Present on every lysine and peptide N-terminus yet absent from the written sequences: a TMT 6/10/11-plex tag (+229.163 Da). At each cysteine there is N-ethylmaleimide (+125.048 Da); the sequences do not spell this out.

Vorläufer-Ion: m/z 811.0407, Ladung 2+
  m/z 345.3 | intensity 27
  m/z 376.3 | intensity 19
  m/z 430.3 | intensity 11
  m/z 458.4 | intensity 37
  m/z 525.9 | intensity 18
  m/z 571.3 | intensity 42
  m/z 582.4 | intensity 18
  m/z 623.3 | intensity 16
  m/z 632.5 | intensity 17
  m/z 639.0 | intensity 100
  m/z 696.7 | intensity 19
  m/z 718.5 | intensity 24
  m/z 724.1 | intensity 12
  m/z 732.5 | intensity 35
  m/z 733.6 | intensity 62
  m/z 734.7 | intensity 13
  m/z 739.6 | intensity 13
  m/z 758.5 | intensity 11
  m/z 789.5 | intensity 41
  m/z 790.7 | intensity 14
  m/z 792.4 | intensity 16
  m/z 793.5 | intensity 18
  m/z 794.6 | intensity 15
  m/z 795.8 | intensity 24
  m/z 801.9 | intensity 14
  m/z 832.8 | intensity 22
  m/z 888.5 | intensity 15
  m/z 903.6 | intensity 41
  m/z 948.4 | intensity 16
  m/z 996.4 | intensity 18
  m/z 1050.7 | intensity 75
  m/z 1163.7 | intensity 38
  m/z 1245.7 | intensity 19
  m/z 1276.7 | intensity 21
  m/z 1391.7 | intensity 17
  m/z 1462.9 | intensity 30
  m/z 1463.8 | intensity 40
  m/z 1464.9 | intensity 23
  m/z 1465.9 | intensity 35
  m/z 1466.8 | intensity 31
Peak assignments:
376.3	y1 +K
733.6	y2 +K
832.8	y3 +V
903.6	y4 +A
1050.7	y5 +F
525.9	y5^2+
1163.7	y6 +I
582.4	y6^2+
1276.7	y7 +I
639.0	y7^2+
345.3	b1 +D
458.4	b2 +I
571.3	b3 +I
718.5	b4 +F
789.5	b5 +A
888.5	b6 +V
1245.7	b7 +K
430.3	a2
801.9	p-H2O^2+
734.7	y2 M+1
790.7	b5 M+1
Proposed sequence: DIIFAVKK
Confidence in the match: secure
Modifications: only the fixed ones; Matched intensity: 62%; Bonds covered: 7 of 7; Protein: Pyruvate dehydrogenase E1 component subunit beta, mitochondrial (Pdhb, Q9D051); Residues: 348-355; Taxon: Mus musculus; Neutral mass: 1620.067 Da

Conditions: Source species: Mus musculus. Enzymatic digestion was performed using trypsin. MS/MS on LTQ Orbitrap Velos, fragmentation by CID. MS2 resolution: low (0.5 m/z tolerance).